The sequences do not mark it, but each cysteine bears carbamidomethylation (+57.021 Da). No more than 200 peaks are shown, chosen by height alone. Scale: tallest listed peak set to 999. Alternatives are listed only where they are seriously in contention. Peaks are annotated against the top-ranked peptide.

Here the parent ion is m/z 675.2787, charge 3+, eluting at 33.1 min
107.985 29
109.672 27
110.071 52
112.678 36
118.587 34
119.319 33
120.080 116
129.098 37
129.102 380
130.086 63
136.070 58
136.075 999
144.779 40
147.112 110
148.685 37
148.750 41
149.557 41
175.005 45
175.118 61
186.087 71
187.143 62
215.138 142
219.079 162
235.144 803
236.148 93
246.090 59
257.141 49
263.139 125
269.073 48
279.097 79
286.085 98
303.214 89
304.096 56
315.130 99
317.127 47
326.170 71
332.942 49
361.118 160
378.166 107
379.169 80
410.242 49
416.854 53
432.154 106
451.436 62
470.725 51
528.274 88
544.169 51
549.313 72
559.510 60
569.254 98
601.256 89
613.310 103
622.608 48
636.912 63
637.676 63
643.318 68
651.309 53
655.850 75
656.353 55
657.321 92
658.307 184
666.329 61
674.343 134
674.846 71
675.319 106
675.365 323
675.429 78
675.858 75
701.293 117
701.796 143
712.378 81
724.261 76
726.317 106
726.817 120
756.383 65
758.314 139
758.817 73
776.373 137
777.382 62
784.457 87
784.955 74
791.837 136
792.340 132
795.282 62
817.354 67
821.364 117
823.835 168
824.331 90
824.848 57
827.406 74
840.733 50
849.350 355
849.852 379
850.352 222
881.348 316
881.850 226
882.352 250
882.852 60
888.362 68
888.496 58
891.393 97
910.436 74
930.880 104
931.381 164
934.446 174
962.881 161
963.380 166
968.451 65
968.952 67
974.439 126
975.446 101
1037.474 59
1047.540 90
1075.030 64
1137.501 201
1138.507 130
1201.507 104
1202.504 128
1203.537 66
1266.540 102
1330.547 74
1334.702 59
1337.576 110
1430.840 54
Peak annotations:
147.112  y1
303.214  y2
613.310  y4
776.373  y5
891.393  y6
1201.507  y8
601.256  y8^2+
1330.547  y9
701.293  y10^2+
758.314  y11^2+
823.835  y12^2+
881.348  y13^2+
962.881  y14^2+
263.139  b2
378.166  b3
129.102  y1-18
130.086  y1-17
549.313  y4-64
712.378  y5-64
827.406  y6-64
974.439  y7-64
1137.501  y8-64
569.254  y8-64^2+
1266.540  y9-64
1337.576  y10-64
726.317  y11-64^2+
791.837  y12-64^2+
849.350  y13-64^2+
930.880  y14-64^2+
235.144  a2
315.130  internal NAE
317.127  internal MNA
361.118  internal DMN
432.154  internal DMNA
136.075  Imm-Y
236.148  a2 isotope
701.796  y10^2+ isotope
726.817  y11-64^2+ isotope
758.817  y11^2+ isotope
777.382  y5 isotope
792.340  y12-64^2+ isotope
824.331  y12^2+ isotope
849.852  y13-64^2+ isotope
850.352  y13-64^2+ 2nd isotope
881.850  y13^2+ isotope
882.352  y13^2+ 2nd isotope
882.852  y13^2+ 3rd isotope
931.381  y14-64^2+ isotope
963.380  y14^2+ isotope
975.446  y7-64 isotope
1138.507  y8-64 isotope
1202.504  y8 isotope
Top candidate: VYDMNAEYM[+15.9949]DYYM[+15.9949]RK
Match probability: 99%
Modifications: oxidation on M9 and oxidation on M13
Molecular formula: C88H126N20O29S3
Calculated monoisotopic mass: 2022.8162 Da
Bond coverage: 12 of 14
Protein match: Uncharacterized protein (CUB97_09355, A0A2M8MBF3)
Species: Prevotella intermedia
Measured neutral mass: 2022.814 Da
Residues the ladder does not order: Y8-M9, Y12-M13

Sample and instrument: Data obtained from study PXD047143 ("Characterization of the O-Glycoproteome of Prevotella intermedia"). Biological source: Prevotella intermedia ATCC 25611 = DSM 20706. The sample: strain: ATCC 25611. Proteins were subjected to digestion with trypsin. Instrument used: Orbitrap Fusion Lumos.